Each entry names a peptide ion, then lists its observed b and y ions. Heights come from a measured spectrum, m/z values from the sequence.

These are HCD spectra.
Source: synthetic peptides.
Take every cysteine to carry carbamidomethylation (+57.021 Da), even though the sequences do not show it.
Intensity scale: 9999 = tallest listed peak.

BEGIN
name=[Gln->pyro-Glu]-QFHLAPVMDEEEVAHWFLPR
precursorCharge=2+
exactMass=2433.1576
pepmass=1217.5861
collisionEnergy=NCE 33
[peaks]
    [175.119, 200] <y1>
    [272.172, 1000] <y2>
    [385.256, 500] <y3>
    [396.167, 9999] <b3>
    [509.251, 7201] <b4>
    [532.324, 600] <y4>
    [580.288, 5297] <b5>
    [677.341, 100] <b6>
    [718.404, 700] <y5>
    [776.409, 400] <b7>
    [829.885, 100] <y13++>
    [855.462, 600] <y6>
    [926.500, 600] <y7>
    [927.946, 400] <y15++>
    [963.464, 300] <y16++>
    [1022.476, 200] <b9>
    [1025.568, 400] <y8>
    [1154.611, 300] <y9>
    [1283.653, 300] <y10>
    [1409.604, 100] <b12>
    [1412.696, 600] <y11>
    [1527.723, 400] <y12>
    [1658.763, 500] <y13>
    [1757.832, 100] <y14>
    [1854.884, 2400] <y15>
    [1925.921, 600] <y16>
END

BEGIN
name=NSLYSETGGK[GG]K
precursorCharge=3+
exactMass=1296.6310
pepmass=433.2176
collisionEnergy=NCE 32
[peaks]
    [147.113, 4099] <y1>
    [202.082, 4099] <b2>
    [223.640, 1000] <y3++>
    [302.674, 700] <y5++>
    [315.166, 4499] <b3>
    [389.251, 3401] <y2>
    [446.272, 6298] <y3>
    [492.243, 800] <y8++>
    [503.294, 9999] <y4>
    [604.341, 9198] <y5>
    [733.384, 3100] <y6>
    [820.416, 7499] <y7>
    [983.479, 1300] <y8>
END

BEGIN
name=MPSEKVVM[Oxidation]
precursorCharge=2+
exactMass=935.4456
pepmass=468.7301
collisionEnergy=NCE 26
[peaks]
    [166.053, 900] <y1>
    [229.101, 600] <b2>
    [265.122, 300] <y2>
    [316.133, 100] <b3>
    [354.683, 100] <y6++>
    [403.210, 9999] <y7++>
    [492.285, 200] <y4>
    [621.328, 300] <y5>
    [672.339, 300] <b6>
    [708.360, 2800] <y6>
    [771.407, 600] <b7>
    [805.412, 5400] <y7>
END

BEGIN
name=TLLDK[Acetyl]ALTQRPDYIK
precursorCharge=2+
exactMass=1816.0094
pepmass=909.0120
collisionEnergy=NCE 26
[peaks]
    [147.113, 1999] <y1>
    [215.139, 1899] <b2>
    [260.197, 1300] <y2>
    [423.260, 7099] <y3>
    [635.340, 2300] <y5>
    [684.393, 4799] <b6>
    [687.891, 9198] <y11++>
    [745.404, 5097] <y12++>
    [791.441, 2199] <y6>
    [801.946, 9999] <y13++>
    [919.500, 2500] <y7>
    [1020.547, 8798] <y8>
    [1133.631, 6098] <y9>
    [1182.684, 5400] <b10>
    [1204.668, 8197] <y10>
    [1374.774, 2600] <y11>
    [1394.764, 7299] <b12>
END